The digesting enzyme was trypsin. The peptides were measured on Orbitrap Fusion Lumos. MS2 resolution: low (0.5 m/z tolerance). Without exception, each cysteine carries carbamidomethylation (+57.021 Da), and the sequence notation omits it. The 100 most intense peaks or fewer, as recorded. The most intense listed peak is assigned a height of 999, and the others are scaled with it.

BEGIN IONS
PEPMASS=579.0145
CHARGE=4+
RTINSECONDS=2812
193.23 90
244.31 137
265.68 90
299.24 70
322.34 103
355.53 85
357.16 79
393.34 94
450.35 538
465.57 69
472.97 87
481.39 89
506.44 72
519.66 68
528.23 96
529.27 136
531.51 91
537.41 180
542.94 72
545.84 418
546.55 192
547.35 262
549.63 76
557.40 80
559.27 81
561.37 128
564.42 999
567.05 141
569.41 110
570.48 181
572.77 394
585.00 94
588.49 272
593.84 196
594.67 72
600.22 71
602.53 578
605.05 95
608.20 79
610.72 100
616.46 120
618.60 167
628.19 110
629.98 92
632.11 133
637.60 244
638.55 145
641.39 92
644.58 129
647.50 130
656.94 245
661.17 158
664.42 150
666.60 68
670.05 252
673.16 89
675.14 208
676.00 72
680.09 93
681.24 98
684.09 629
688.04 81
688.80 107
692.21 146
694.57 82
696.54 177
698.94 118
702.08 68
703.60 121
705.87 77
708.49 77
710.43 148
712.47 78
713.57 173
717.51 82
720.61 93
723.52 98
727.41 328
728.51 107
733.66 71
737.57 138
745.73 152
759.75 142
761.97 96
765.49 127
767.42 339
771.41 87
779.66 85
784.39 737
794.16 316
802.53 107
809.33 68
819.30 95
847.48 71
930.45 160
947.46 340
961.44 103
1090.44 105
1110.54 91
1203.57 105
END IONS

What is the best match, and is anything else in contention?
NKCKDNSNEIYYGYNGAFR
Confidence: high, 99%

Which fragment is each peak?
| m/z | ion |
|---|---|
| 322.34 | y2 +FR |
| 393.34 | y3 +A |
| 450.35 | y4 +G |
| 564.42 | y5 +N |
| 727.41 | y6 +Y |
| 784.39 | y7 +G |
| 947.46 | y8 +Y |
| 1110.54 | y9 +Y |
| 847.48 | b7 |
| 961.44 | b8 +N |
| 481.39 | b8++ |
| 1090.44 | b9 +E |
| 545.84 | b9++ |
| 1203.57 | b10 +I |
| 602.53 | b10++ |
| 684.09 | b11++ +Y |
| 765.49 | b12++ +Y |
| 794.16 | b13++ +G |
| 767.42 | y7-NH3 |
| 930.45 | y8-NH3 |
| 728.51 | y6 M+1 |